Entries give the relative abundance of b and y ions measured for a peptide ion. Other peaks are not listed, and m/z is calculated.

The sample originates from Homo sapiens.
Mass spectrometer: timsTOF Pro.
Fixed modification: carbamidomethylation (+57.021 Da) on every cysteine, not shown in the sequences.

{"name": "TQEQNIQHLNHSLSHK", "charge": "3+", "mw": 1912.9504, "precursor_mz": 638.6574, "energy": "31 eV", "mz_values": [778.41, 714.38, 230.11, 822.42, 842.93, 884.43, 484.29, 571.32], "intensity_values": [999, 907, 808, 786, 602, 588, 468, 319], "ion": ["y13++", "y12++", "b2", "y7", "y14++", "b15++", "y4", "y5"]}

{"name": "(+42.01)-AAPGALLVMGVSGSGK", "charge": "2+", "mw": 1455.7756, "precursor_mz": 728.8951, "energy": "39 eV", "mz_values": [291.17, 722.35, 348.19, 523.29, 821.42, 339.17, 591.31, 934.50, 534.29, 435.22, 410.20, 1047.59, 1175.65, 636.37, 735.44, 1272.70], "intensity_values": [999, 810, 801, 801, 801, 738, 729, 729, 711, 693, 558, 486, 423, 360, 351, 261], "ion": ["y3", "y8", "y4", "b6", "y9", "b4", "y7", "y10", "y6", "y5", "b5", "y11", "y13", "b7", "b8", "y14"]}

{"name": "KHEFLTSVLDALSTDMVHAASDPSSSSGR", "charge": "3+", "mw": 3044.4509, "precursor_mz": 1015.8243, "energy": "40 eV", "mz_values": [1048.53, 406.20, 677.32, 995.94, 792.35, 1021.45, 829.43, 1158.51, 493.24, 629.29, 655.36, 1185.08, 1170.62, 1145.53, 771.91], "intensity_values": [999, 751, 617, 566, 547, 547, 541, 509, 496, 452, 407, 407, 401, 305, 57], "ion": ["b19++", "y4", "y7", "y20++", "y8", "y11", "b15++", "y12", "y5", "y13++", "b5", "b22++", "b10", "y23++", "b14++"]}

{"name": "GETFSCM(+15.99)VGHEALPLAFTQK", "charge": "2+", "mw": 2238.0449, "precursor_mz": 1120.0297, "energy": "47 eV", "mz_values": [804.46, 594.32, 376.22, 1251.48, 988.58, 917.55, 1254.68], "intensity_values": [999, 554, 535, 414, 375, 312, 286], "ion": ["y7", "y5", "y3", "b11", "y9", "y8", "y11"]}

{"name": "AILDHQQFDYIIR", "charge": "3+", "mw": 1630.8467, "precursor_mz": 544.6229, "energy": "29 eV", "mz_values": [667.83, 610.31, 954.50, 534.76, 724.37, 401.29, 826.45, 288.20, 679.38, 564.35, 550.30, 806.42, 1082.56, 1068.51], "intensity_values": [999, 771, 733, 630, 538, 516, 516, 467, 440, 380, 369, 348, 342, 49], "ion": ["y10++", "y9++", "y7", "b9++", "y11++", "y3", "y6", "y2", "y5", "y4", "b5", "b7", "y8", "b9"]}

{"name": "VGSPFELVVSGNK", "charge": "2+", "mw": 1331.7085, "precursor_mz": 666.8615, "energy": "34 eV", "mz_values": [1233.65, 716.43, 504.28, 488.25, 1089.59, 845.47, 405.21, 992.54, 603.35, 730.38, 617.29], "intensity_values": [999, 785, 768, 743, 717, 700, 692, 640, 632, 563, 418], "ion": ["y12", "y7", "y5", "b5", "y10", "y8", "y4", "y9", "y6", "b7", "b6"]}

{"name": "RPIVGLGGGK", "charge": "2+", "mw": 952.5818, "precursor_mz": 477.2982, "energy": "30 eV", "mz_values": [587.35, 807.48, 523.34, 693.44, 700.44, 750.46, 636.42, 367.25], "intensity_values": [999, 739, 417, 355, 355, 327, 246, 95], "ion": ["y7", "b9", "b5", "b7", "y8", "b8", "b6", "b3"]}